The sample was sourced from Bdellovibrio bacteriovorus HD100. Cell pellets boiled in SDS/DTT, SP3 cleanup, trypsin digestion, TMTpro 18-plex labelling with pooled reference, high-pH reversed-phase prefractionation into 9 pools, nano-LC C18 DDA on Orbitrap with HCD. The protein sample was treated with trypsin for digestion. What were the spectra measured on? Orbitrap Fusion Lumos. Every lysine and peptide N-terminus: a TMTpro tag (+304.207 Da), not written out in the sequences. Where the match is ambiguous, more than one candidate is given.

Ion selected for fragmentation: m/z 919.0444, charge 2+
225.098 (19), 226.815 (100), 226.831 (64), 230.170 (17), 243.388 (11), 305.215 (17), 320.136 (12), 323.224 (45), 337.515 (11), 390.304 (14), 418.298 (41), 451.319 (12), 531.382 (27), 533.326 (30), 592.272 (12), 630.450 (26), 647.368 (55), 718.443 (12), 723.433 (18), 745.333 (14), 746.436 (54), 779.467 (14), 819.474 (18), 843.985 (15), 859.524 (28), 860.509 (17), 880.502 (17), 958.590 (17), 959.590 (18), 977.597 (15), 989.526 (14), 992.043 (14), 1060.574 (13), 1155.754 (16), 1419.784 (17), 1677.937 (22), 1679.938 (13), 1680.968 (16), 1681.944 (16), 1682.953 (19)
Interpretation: ILVFAEHTNGK [0.99]
Theoretical neutral mass: 1836.0755 Da
Mass error: -0.7 ppm
Explained intensity: 25%
Cleavages seen: 8 of 10
Residues the ladder does not order: T8-G10
Peak annotations: 305.215 = tag ion, 390.304 = a_1, 418.298 = b_1, 451.319 = y_1, 531.382 = b_2, 630.450 = b_3, 723.433 = y_4, 959.590 = b_6-H2O, 977.597 = b_6, 989.526 = y_6, 1060.574 = y_7, 1419.784 = y_10